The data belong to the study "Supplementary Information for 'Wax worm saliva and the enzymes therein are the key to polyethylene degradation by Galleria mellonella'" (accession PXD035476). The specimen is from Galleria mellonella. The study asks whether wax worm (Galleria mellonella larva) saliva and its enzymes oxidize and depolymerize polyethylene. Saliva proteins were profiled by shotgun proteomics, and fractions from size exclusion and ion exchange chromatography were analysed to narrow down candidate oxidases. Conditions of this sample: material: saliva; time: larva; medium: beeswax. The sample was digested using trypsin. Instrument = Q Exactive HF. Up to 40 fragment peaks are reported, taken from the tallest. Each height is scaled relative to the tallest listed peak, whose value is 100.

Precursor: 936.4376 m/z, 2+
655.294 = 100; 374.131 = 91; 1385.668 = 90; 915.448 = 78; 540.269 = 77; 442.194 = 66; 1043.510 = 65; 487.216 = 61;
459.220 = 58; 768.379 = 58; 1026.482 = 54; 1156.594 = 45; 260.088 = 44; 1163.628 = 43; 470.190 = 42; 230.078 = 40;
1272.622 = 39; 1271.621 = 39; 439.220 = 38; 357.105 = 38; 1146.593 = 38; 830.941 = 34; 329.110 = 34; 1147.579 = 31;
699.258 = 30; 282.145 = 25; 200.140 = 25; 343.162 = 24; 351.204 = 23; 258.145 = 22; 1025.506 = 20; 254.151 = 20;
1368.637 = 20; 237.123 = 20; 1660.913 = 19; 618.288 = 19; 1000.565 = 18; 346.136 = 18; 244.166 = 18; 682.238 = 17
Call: SGDNINDIQFIDTYEK
Probability: 0.99
Elemental formula: C81H122N20O31 | Calculated monoisotopic mass: 1870.8585 Da | Bonds covered: 11 of 15 | Source protein: Arylphorin (LOC113516268, Q24995) | Residues: 324-339 | Protein's organism: Galleria mellonella | Cleavage: one end was not made by the enzyme
Marked peaks:
| m/z | ion |
|---|---|
| 230.078 | DN internal |
| 258.145 | y2-H2O |
| 260.088 | b3 |
| 343.162 | DNI internal |
| 346.136 | a4 |
| 357.105 | b4-NH3 |
| 374.131 | b4 |
| 439.220 | y3 |
| 459.220 | a5 |
| 470.190 | b5-NH3 |
| 487.216 | b5 |
| 540.269 | y4 |
| 655.294 | y5 |
| 699.258 | b7-NH3 |
| 768.379 | y6 |
| 915.448 | y7 |
| 1025.506 | y8-H2O |
| 1026.482 | y8-NH3 |
| 1043.510 | y8 |
| 1156.594 | y9 |
| 1271.621 | y10 |
| 1272.622 | y10 isotope |
| 1368.637 | y11-NH3 |
| 1385.668 | y11 |